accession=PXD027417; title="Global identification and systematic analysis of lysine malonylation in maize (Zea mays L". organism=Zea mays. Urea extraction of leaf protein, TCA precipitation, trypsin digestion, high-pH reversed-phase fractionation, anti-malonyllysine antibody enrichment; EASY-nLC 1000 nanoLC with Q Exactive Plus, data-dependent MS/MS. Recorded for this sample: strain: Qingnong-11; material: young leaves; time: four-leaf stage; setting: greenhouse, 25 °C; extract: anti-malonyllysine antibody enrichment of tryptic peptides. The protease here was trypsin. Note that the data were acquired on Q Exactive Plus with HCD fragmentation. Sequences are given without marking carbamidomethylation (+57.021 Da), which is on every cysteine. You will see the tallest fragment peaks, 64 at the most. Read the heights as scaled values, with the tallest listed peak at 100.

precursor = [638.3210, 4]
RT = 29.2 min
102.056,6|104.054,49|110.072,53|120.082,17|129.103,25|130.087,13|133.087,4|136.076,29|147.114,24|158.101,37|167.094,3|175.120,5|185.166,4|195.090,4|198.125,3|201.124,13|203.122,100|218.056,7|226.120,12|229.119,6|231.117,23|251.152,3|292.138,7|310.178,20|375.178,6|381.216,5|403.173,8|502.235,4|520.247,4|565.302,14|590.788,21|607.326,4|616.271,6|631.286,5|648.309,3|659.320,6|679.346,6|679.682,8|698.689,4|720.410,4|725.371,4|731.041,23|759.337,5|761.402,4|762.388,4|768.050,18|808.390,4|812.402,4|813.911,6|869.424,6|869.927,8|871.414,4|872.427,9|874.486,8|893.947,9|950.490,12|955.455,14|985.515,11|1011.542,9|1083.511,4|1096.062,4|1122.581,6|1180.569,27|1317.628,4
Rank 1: MVEPGHLDQLLHPQFENPSAYK
Match confidence: high, 99%
PTMs: none; Molecular formula: C115H172N30O34S; Theoretical neutral mass: 2549.2373 Da; Error: +6.9 ppm; Intensity explained: 76%; Observed mass: 2549.255 Da; Stretches of unproven order: M1-V2, D8-L11, P18-S19
Fragment assignments:
ion	m/z
a2	203.122
imm(H)	110.072
imm(M)	104.054
imm(Y)	136.076
y10	1180.569
y1-H2O	129.103
y1	147.114
b2	231.117
y19(3+)	731.041
y10(2+)	590.788
y2	310.178
imm(F)	120.082
y8	955.455
y5	565.302
y1-NH3	130.087
int. VE-CO	201.124
y16(2+)	950.490
int. PQ	226.120
y15(2+)	893.947
y17(3+)	679.682
int. PGH	292.138
int. VE	229.119
imm(E)	102.056
int. PQFEN	616.271
y11(2+)	659.320
y6	679.346
y3	381.216
y18(3+)	698.689
y7	808.390
int. PGHLD	520.247
int. PQFE	502.235
y19(2+)	1096.062
y11	1317.628
b13-H2O(2+)	725.371
int. GH	195.090
y9	1083.511
int. PGHLDQ	648.309
int. PQ-CO	198.125
int. GH-CO	167.094
int. HL	251.152